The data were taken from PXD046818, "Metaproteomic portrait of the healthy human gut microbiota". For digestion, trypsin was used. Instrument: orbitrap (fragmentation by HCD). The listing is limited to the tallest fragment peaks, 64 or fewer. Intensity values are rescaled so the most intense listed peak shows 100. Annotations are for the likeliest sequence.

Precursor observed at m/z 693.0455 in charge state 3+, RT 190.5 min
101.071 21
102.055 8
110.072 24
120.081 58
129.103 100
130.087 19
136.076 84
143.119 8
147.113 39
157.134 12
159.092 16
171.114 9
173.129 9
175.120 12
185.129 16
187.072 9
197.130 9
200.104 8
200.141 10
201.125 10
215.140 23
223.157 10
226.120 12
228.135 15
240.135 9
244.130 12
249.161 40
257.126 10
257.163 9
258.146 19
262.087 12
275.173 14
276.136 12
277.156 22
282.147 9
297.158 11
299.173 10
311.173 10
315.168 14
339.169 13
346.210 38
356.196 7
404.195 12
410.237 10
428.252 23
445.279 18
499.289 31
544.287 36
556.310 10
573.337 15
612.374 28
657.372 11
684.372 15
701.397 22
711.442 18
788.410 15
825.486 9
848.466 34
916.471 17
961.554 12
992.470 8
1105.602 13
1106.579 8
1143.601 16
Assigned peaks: y1 at 147.11, y2 at 275.17, y3 at 346.21, y4 at 445.28, y5 at 573.34, y6 at 701.40, y7 at 848.47, y8 at 961.55, y10 at 1105.60, b2 at 187.07, b3 at 315.17, b4 at 428.25, b5 at 499.29, b6 at 612.37, b7 at 711.44, b8 at 825.49, y1-18 at 129.10, y1-17 at 130.09, y2-18 at 257.16, y2-17 at 258.15, y5-17 at 556.31, y6-17 at 684.37, b3-18 at 297.16, internal VA-28 at 143.12, internal IA-28 at 157.13, internal VA at 171.11, internal SL-28 at 173.13, internal IA at 185.13, internal AQ at 200.10, internal QV-28 at 200.14, internal SL at 201.13, internal QV at 228.14, internal DK at 244.13, internal QQ at 257.13, internal NM(ox) at 262.09, internal FQ at 276.14, internal QVA at 299.17, internal QQV at 356.20, internal FQQ at 404.20, Imm-Q at 101.07, Imm-F at 120.08
Top candidate: ADKIAIVNM(ox)GSLFQQVAQK
Confidence: 0.99
Modified residues: oxidation on M9
Molecular formula: C91H153N25O28S
Calculated monoisotopic mass: 2076.1038 Da
Neutral mass: 2076.115 Da
Peptide ends: one end was not made by the enzyme
Residues the ladder does not order: A1-D2, G10-S11